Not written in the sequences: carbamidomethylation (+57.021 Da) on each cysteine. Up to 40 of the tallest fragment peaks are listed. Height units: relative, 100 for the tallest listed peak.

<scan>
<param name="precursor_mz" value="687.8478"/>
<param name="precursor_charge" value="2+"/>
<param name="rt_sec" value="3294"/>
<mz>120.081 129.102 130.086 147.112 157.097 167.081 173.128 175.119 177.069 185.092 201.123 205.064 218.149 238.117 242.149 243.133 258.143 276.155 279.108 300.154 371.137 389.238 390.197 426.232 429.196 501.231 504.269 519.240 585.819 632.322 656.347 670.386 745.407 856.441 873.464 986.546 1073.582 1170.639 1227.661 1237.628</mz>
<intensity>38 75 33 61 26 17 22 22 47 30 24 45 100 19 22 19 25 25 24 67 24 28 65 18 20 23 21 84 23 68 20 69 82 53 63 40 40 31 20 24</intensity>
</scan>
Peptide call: M[+15.9949]GPSLQLIEGDAK
Probability correct: 0.99
Formula: C58H99N15O21S; Cleavages seen: 11 of 12; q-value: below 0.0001; Species: Mus musculus
Ions assigned: y1-H2O+ (129.102), y1-NH3+ (130.086), y1+ (147.112), internal-PS-CO (157.097), internal-PS-H2O (167.081), a2+ (177.069), internal-PS (185.092), y2-NH3+ (201.123), b2+ (205.064), y2+ (218.149), b3-CH4SO+ (238.117), internal-LQ (242.149), internal-IE (243.133), internal-IEG (300.154), b4-H2O+ (371.137), y4+ (390.197), internal-PSLQ (426.232), y5-H2O+ (501.231), y5+ (519.240), y11++ (585.819), y6+ (632.322), y7+ (745.407), y8-NH3+ (856.441), y8+ (873.464), y9+ (986.546), y10+ (1073.582), y11+ (1170.639), y12+ (1227.661)

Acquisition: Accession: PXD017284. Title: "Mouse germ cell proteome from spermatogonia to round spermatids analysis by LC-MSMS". The sample was obtained from Mus musculus. Digestion enzyme: trypsin. Run on Q Exactive HF, fragmented with HCD.